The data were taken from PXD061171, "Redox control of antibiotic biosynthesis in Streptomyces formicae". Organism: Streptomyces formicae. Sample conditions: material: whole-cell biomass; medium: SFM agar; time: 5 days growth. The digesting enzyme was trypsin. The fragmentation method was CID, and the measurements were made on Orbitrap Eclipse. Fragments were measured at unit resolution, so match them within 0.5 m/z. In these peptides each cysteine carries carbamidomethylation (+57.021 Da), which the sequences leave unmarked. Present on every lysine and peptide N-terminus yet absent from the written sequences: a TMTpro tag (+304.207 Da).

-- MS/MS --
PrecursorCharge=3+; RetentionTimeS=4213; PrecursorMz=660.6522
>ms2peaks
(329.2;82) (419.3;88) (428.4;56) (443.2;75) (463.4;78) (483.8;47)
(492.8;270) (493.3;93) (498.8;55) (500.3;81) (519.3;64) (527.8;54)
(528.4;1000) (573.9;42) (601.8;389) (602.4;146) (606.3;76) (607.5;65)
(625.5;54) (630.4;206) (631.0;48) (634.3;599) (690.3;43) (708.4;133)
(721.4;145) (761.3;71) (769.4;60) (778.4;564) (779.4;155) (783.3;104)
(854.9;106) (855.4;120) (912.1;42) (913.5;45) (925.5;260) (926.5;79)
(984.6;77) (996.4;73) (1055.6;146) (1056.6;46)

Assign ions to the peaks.
b_7++ 528.4, y_7 778.4, b_8++ 601.8, b_6++ 492.8, y_8 925.5, b_9++ 630.4, y_7 isotope 779.4, b_7 1055.6, y_6 721.4, b_4 708.4, b_5 855.4, b_13++ 854.9, y_3 329.2, y_8 isotope 926.5, y_8++ 463.4, b_6 984.6, y_5 606.3, y_4 443.2, y_9 996.4, y_7-NH3 761.3, b_7-H2O++ 519.3, b_11++ 769.4, y_9++ 498.8, b_7 isotope 1056.6, b_4-H2O 690.3

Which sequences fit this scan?
SNTTFEAFGDYNGPR [99%]

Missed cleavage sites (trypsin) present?
Count: 0.

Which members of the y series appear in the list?
y3, y4, y5, y6, y7, y8 and y9.

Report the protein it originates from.
ABC-type dipeptide transport system, periplasmic component (KY5_2634, A0A291Q7R3), residues 232 to 246.